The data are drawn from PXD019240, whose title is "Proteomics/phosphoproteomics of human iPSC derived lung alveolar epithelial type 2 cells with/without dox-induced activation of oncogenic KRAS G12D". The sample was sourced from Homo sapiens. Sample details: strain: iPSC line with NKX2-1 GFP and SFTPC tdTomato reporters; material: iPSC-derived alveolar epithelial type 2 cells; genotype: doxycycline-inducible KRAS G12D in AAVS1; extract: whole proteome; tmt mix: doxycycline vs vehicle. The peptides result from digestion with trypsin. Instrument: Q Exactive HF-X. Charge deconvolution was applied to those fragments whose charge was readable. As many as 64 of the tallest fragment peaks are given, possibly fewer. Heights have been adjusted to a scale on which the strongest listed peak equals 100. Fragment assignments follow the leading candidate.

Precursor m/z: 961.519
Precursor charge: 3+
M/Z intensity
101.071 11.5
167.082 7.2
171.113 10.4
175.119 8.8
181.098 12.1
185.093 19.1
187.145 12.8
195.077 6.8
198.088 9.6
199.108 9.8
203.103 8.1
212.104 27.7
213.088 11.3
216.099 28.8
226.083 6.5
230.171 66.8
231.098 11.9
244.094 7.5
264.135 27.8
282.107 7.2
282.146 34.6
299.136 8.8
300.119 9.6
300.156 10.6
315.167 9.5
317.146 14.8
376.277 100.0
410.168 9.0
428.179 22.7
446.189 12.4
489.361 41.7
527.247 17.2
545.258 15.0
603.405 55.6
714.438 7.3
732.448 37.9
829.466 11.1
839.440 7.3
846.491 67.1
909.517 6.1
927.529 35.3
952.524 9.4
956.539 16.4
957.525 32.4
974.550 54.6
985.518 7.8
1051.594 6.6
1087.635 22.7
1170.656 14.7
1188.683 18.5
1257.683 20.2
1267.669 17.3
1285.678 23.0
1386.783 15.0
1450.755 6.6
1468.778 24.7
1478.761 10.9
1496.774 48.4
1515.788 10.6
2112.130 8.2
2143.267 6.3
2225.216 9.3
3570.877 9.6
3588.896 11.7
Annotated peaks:
- y1 +K[TMT6plex], 376.277
- y2 +L, 489.361
- y3 +N, 603.405
- y4 +E, 732.448
- y5 +N, 846.491
- y6 +Q, 974.550
- y7 +I, 1087.635
- y8 +T, 1188.683
- y10 +PT, 1386.783
- y17, 2112.130
- y18 +L, 2225.216
- b2 +ET, 231.098
- b4 +SQ, 446.189
- b5 +V, 545.258
- b8 +ILR, 927.529
- b12, 1285.678
- b14 +PN, 1496.774
- y4-H2O, 714.438
- y5-NH3, 829.466
- y6-H2O, 956.539
- y6-NH3, 957.525
- b2-H2O, 213.088
- b3-H2O, 300.119
- b4-H2O, 428.179
- b5-H2O, 527.247
- b8-H2O, 909.517
- b12-H2O, 1267.669
- b14-H2O, 1478.761
- a2, 203.103
- a12, 1257.683
- a14, 1468.778
- int(PS-H2O), 167.082
- int(PT-CO), 171.113
- int(PT-H2O), 181.098
- int(PS), 185.093
- int(SQ-H2O), 198.088
- int(PT), 199.108
- int(PN), 212.104
- int(SQ), 216.099
- int(NE-H2O), 226.083
- int(NE), 244.094
- int(PTT-H2O), 282.146
- int(SPN), 299.136
- int(PTT), 300.156
- int(SQV), 315.167
- int(TSQ), 317.146
- Q immonium, 101.071
- cleaved tag, 230.171
Sequences that fit:
#1 ETSQVILRPSSSPNPTTIQNENLK[TMT6plex] | secure, 99%
PTMs: a TMT 6/10/11-plex tag on K24 | Molecular formula: C120[13C]4H209N34[15N]O43 | Theoretical neutral mass: 2881.5348 Da | Backbone bonds with an ion: 16 of 23 | Taxon: Homo sapiens | Observed mass: 2881.535 Da